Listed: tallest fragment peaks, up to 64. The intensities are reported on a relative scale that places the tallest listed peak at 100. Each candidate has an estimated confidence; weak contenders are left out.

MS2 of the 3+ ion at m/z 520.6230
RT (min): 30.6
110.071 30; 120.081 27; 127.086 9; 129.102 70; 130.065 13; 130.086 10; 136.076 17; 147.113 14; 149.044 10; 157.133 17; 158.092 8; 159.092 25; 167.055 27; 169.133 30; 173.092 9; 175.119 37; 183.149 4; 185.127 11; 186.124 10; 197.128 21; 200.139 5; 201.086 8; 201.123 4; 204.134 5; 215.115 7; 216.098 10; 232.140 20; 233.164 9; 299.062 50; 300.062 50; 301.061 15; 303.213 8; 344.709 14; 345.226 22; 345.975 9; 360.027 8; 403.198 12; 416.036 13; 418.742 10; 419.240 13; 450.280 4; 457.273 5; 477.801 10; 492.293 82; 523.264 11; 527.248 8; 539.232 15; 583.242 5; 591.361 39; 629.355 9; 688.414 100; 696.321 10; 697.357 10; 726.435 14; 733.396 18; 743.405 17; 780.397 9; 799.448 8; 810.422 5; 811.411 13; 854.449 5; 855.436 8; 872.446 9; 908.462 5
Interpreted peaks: 175.119 y1, 232.140 y2, 345.226 y3, 492.293 y4, 591.361 y5, 688.414 y6, 344.709 y6++, 129.102 b2++, 457.273 b4, 629.355 b6, 743.405 b7, 872.446 b8, 158.092 y1-NH3, 215.115 y2-NH3, 799.448 y7-H2O, 169.133 internal PV-CO, 173.092 internal AT, 197.128 internal PV, 200.139 internal KA, 201.086 internal AE, 216.098 internal TN, 120.081 imm(F)
Sequence: KKAEATNEPVFLGR
Conf.: high
Alternative assignments: none
PTMs: none
Theoretical neutral mass: 1558.8467 Da
Precursor error: +0.3 ppm
Intensity explained: 50%
Cleavages seen: 10 of 13
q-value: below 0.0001
From protein: Obg-like ATPase 1 (DPMN_128752, A0A9D4H1F8)
Protein positions: 5-18
Organism: Dreissena polymorpha
Residues whose order the peaks leave open: A3-E4, A5-T6

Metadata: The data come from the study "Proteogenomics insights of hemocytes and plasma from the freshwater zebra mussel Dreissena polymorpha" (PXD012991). The sample was prepared from Dreissena polymorpha. Protein digestion was performed with trypsin. Analysis was carried out on Q Exactive.